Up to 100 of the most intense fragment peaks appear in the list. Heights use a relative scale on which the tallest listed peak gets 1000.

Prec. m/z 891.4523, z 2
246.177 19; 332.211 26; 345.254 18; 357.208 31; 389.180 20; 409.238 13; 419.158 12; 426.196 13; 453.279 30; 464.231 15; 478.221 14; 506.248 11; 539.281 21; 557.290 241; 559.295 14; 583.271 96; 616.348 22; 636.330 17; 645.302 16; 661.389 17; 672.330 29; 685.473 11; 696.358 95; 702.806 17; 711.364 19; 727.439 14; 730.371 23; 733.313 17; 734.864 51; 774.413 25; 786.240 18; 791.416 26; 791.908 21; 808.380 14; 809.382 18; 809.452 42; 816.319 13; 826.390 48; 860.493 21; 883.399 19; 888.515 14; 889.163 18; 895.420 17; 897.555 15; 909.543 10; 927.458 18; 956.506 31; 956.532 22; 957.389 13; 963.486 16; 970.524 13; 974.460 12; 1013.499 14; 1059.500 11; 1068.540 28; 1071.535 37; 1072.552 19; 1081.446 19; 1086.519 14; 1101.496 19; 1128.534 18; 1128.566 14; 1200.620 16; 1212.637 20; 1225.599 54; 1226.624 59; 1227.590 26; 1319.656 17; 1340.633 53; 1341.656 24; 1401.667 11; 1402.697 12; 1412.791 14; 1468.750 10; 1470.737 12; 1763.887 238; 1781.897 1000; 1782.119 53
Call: EAIKDPGDFLLSDFSK (confidence 99%)
Chemical formula: C81H124N18O27
Intensity explained: 60%
Peak labels: 478.221 [y4-H2O+], 539.281 [b5-H2O+], 557.290 [b5+], 583.271 [y5+], 636.330 [b6-H2O+], 696.358 [y6+], 711.364 [b7+], 734.864 [y13++], 791.416 [y14++], 808.380 [b8-H2O+], 809.382 [b8-NH3+], 809.452 [y7+], 826.390 [b8+], 956.506 [y8+], 1068.540 [b10-H2O+], 1071.535 [y9+], 1128.566 [y10+], 1225.599 [y11+], 1340.633 [y12+], 1401.667 [b13+], 1468.750 [y13+], 1781.897 [precursor+]

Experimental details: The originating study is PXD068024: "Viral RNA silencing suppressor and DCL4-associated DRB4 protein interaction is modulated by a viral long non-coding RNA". organism=Nicotiana benthamiana. Cleaved with trypsin.